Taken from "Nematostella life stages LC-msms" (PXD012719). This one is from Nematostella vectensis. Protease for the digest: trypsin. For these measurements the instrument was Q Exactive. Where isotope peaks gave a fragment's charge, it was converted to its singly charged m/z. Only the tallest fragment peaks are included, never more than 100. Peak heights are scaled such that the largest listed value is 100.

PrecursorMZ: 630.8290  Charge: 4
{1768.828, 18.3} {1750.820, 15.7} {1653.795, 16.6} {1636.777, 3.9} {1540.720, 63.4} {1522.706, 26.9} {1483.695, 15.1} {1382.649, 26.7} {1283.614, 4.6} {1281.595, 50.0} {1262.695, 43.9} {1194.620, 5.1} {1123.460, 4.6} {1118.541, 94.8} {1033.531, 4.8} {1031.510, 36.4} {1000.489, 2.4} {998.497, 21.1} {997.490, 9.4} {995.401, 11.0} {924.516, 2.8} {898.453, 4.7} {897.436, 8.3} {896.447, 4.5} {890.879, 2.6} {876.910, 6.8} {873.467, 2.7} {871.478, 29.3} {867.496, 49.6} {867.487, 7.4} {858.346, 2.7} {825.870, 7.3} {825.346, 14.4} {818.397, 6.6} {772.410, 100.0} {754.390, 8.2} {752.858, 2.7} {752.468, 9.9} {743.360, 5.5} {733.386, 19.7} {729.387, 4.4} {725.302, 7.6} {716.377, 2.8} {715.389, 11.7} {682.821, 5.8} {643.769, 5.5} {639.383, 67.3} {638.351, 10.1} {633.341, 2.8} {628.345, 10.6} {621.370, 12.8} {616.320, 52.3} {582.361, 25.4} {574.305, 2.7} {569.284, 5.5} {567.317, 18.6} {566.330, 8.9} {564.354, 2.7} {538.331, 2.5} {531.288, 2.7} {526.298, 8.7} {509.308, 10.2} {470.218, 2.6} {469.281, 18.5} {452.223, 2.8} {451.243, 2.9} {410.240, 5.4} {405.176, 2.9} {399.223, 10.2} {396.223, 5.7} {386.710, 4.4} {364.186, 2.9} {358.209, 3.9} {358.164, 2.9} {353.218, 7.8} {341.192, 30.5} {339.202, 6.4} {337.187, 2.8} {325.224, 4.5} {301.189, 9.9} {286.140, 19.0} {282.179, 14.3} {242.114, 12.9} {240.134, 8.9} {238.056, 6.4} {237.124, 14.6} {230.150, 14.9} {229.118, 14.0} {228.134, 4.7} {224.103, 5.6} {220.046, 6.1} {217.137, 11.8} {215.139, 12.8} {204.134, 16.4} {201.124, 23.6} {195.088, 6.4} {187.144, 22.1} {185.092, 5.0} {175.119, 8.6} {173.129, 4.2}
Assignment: TKAPAIGIDLGTTYSC[+57.0215]VGVFQHGK (confident, 99%)
Monoisotopic mass: 2519.2842 Da; Explained intensity: 69%; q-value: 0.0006; Protein: Heat shock protein 70 (NEMVEDRAFT_v1g195315, A7T144); Protein's organism: Nematostella vectensis; Neutral mass: 2519.287 Da; Stretches of unproven order: T1-K2, P4-A5, F20-Q21, G23-K24
Matched peaks:
195.088	HG internal
201.124	ID-CO internal
204.134	y(2)
229.118	ID internal
230.150	b(2)
240.134	APA internal
282.179	PAI internal
286.140	GID internal
301.189	b(3)
339.202	PAIG internal
341.192	y(3)
353.218	APAI internal
386.710	y(7)++
399.223	IGID internal
451.243	y(4)-H2O
452.223	y(4)-NH3
469.281	b(5)
470.218	FQHG internal
564.354	b(6)-H2O
567.317	PAIGID internal
582.361	b(6)
616.320	y(5)
621.370	b(7)-H2O
639.383	b(7)
682.821	y(12)-H2O++
715.389	y(6)
752.468	b(8)
772.410	y(7)
818.397	y(15)-H2O++
867.496	b(9)
871.478	y(8)
1031.510	y(9)
1118.541	y(10)
1281.595	y(11)
1382.649	y(12)
1483.695	y(13)
1522.706	y(14)-H2O
1540.720	y(14)
1636.777	y(15)-NH3
1653.795	y(15)
1750.820	y(16)-H2O
1768.828	y(16)